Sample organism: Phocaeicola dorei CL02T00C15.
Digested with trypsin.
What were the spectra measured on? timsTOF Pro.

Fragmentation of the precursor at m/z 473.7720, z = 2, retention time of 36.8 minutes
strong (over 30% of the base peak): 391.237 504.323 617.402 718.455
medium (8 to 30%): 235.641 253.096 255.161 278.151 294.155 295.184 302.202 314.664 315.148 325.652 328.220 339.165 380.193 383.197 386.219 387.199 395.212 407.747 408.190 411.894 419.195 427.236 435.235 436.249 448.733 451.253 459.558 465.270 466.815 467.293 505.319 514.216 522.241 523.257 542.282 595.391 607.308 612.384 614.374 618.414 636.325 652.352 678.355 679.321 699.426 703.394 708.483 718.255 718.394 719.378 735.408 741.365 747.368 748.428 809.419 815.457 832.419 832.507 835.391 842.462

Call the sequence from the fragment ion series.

The precursor m/z of 473.7720 at charge 2+ translates to a neutral mass of 945.529 Da.

With water plus a proton (19.018) as the starting point, the y ladder from the C-terminus reads:
y2 278.151: +259.133 = tentatively K + M, order unknown
y3 391.237: +113.086 = L/I
y4 504.323: +113.086 = L/I
y5 617.402: +113.079 = L/I
y6 718.455: +101.053 = T
y7 832.507: +114.052 = N
MH+ - last y ion: 114.03 = N

These steps get as far as NNTLLL[gap 259.133], leaving the gaps open. L = Leu or Ile.

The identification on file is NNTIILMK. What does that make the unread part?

The gap of 259.133 is MK, calculated 259.135.
The peptide's calculated mass is 945.532 Da.

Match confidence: confident
Peak assignments: y2 at 278.151, y3 at 391.237, y4 at 504.323, y5 at 617.402, y6 at 718.455, y7 at 832.507, y7-NH3 at 815.457, y7-H2O^2 at 407.747